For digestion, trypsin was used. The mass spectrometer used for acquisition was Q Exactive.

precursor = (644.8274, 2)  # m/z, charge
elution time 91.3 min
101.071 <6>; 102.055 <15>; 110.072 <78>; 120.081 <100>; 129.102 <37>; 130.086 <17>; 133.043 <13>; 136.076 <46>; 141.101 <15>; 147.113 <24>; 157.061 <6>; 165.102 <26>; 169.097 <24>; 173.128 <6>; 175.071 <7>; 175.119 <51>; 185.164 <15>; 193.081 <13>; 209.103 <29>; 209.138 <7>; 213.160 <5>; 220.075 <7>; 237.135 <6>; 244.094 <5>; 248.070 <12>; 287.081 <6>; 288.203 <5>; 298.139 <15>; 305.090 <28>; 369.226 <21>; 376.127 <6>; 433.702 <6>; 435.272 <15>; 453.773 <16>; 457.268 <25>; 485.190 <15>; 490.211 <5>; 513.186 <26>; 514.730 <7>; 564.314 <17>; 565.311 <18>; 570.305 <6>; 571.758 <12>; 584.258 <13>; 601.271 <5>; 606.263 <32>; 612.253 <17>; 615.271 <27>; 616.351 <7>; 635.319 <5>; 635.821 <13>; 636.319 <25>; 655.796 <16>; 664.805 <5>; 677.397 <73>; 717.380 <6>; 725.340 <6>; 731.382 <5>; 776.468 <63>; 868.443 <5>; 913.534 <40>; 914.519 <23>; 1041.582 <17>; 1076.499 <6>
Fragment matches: y1 175.119; y2 288.203; y3 435.272; y4 564.314; y5 677.397; y6 776.468; y7 913.534; y7^2+ 457.268; y9 1041.582; b2 248.070; b3 305.090; b4 376.127; b5 513.186; b6 612.253; b7 725.340; b3-H2O 287.081; a1 133.043; a2 220.075; a5 485.190; a6 584.258; precursor-H2O^2+ 635.821; precursor-NH3^2+ 636.319; int VL-CO 185.164; int AH 209.103; int HV-CO 209.138; int VL 213.160; int HV 237.135; imm E 102.055; imm H 110.072; imm F 120.081
Best hit: C[+57.0215]SGAHVLEFLR
Confidence: 50%
Other contenders: C[+57.0215]SGAHVIEFLR, probability 50%
Measured neutral mass: 1287.640 Da